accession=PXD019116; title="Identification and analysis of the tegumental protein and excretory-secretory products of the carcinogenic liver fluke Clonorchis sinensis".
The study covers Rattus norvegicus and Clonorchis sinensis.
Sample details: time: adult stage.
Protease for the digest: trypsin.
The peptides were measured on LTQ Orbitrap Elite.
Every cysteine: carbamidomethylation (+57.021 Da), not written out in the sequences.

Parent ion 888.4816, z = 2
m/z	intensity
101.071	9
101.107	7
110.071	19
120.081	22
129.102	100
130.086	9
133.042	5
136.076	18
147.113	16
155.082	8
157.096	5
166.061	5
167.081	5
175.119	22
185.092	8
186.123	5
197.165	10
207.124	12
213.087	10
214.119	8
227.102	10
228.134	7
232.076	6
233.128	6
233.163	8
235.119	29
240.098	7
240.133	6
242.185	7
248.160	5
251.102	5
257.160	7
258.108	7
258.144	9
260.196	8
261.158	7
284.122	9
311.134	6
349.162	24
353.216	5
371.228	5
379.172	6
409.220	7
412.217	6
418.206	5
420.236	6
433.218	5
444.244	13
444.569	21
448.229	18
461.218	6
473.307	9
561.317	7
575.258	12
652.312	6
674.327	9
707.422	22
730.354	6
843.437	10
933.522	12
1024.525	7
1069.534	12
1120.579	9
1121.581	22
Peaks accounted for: 147.113 is y1, 260.196 is y2, 473.307 is y4, 707.422 is y6, 933.522 is y8, 242.185 is b2, 371.228 is b3, 730.354 is b6, 843.437 is b7, 1069.534 is b9, 129.102 is y1-H2O, 130.086 is y1-NH3, 353.216 is b3-H2O, 101.107 is a1, 349.162 is internal PHN, 448.229 is internal PHNV, 561.317 is internal PHNVI, 575.258 is internal PEPHN, 674.327 is internal PEPHNV, 101.071 is imm. Q, 110.071 is imm. H, 133.042 is imm. C(cam)
Likeliest peptide: KLEQACIPEPHNVIK (confidence 0.99)
Theoretical neutral mass: 1774.9400 Da; Matched intensity: 46%; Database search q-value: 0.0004; Measured neutral mass: 1774.949 Da